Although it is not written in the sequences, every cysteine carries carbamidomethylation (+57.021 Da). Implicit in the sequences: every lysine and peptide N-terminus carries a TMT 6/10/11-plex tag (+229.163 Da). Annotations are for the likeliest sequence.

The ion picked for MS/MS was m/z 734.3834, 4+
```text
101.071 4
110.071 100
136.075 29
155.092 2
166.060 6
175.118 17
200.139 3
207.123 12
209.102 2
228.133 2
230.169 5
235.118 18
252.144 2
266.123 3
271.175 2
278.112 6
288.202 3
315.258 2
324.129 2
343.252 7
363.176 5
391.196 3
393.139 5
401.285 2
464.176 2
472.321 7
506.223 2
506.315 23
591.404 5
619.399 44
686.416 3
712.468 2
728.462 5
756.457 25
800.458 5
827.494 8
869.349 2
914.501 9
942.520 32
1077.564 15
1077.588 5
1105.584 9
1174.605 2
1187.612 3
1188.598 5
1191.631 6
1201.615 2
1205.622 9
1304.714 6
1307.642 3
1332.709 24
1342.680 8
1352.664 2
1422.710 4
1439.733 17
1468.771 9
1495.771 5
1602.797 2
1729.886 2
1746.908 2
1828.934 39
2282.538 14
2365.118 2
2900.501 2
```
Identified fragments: 175.118 [y1 +R], 288.202 [y2 +I], 401.285 [y3 +L], 472.321 [y4 +A], 686.416 [y6 +DV], 800.458 [y7 +N], 914.501 [y8 +N], 1077.564 [y9 +Y], 1205.622 [y10 +Q], 1342.680 [y11 +H], 1439.733 [y12 +P], 1602.797 [y13 +Y], 343.252 [b1 +I], 506.315 [b2 +Y], 619.399 [b3 +L], 756.457 [b4 +H], 827.494 [b5 +A], 942.520 [b6 +D], 1105.584 [b7 +Y], 1332.709 [b9 +NL], 1495.771 [b10 +Y], 1729.886 [b12 +PH], 271.175 [y2-NH3], 1187.612 [y10-H2O], 1188.598 [y10-NH3], 1422.710 [y12-NH3], 1201.615 [b8-H2O], 315.258 [a1], 591.404 [a3], 728.462 [a4], 1077.588 [a7], 1304.714 [a9], 200.139 [int NL-CO], 207.123 [int PH-CO], 209.102 [int HA], 228.133 [int NL], 235.118 [int PH], 266.123 [int HQ], 278.112 [int YN], 324.129 [int HAD], 363.176 [int PHQ], 391.196 [int YNL], 393.139 [int DYN], 464.176 [int ADYN], 506.223 [int DYNL], 101.071 [imm Q], 110.071 [imm H], 136.075 [imm Y], 230.169 [tag ion]
Sequence: IYLHADYNLYPHQYNNDVALIR - high
Elemental formula: C133[13C]4H201N34[15N]O37
Calculated monoisotopic mass: 2933.5027 Da
Share of listed intensity explained: 85%
Bonds covered: 19 of 21
Source protein: Peptidase S1 domain-containing protein (NEMVEDRAFT_v1g93430, A7RU68)
Residues: 92-113
Taxon: Nematostella vectensis
Observed mass: 2933.504 Da
Order taken from the database: N8-L9, D17-V18

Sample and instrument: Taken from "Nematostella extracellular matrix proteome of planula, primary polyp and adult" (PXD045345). Sampled organism(s): Nematostella vectensis. The sample: material: decellularized mesoglea (extracellular matrix). Digested with trypsin. The mass spectrometer was Q Exactive.